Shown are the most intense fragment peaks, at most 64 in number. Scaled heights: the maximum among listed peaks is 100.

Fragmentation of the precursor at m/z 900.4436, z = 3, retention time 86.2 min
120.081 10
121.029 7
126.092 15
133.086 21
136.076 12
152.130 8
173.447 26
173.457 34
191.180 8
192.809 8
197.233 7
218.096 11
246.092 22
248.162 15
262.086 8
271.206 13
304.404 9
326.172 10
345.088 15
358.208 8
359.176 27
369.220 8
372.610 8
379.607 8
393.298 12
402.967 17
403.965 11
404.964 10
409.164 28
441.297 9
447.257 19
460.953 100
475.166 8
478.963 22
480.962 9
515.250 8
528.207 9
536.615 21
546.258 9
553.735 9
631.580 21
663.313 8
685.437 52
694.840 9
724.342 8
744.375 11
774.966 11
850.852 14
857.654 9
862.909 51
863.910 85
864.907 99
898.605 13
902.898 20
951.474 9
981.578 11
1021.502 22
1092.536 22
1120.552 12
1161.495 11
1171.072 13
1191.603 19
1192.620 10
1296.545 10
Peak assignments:
* 248.16 = y2 +TK
* 447.26 = y4 +AQ
* 1021.50 = y10
* 1092.54 = y11 +A
* 1191.60 = y12 +V
* 1120.55 = y23²⁺
* 1171.07 = y24²⁺ +T
* 246.09 = b2 +NM
* 359.18 = b3 +I
* 1296.55 = b13
* 358.21 = y3-H2O
* 218.10 = a2
Interpretation: NMITGAAQMDGAILVVAATDGVMAQTK with a sodium ion in place of a proton (+21.982 Da) (unlocalised)
Assignment confidence: tentative, 40%
Precursor neutral mass: 2698.309 Da

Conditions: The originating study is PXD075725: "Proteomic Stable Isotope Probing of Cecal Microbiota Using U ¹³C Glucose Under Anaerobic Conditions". Proteomic stable isotope probing was used to identify active members of mouse cecal microbiota that assimilate carbon from glucose. Cecal microbiota were incubated anaerobically in deoxygenated M9 medium with 100% U-13C glucose, and proteins were analysed by metaproteomics to measure 13C incorporation. The sample: organism: mouse cecal microbiota; treatment: 100% U-13C glucose labelling; medium: deoxygenated M9 medium with 0.3 g/L sodium thioglycolate; setting: anaerobic incubation. The peptides come from proteins digested with trypsin. Mass spectrometer Orbitrap Fusion Lumos, fragmentation HCD.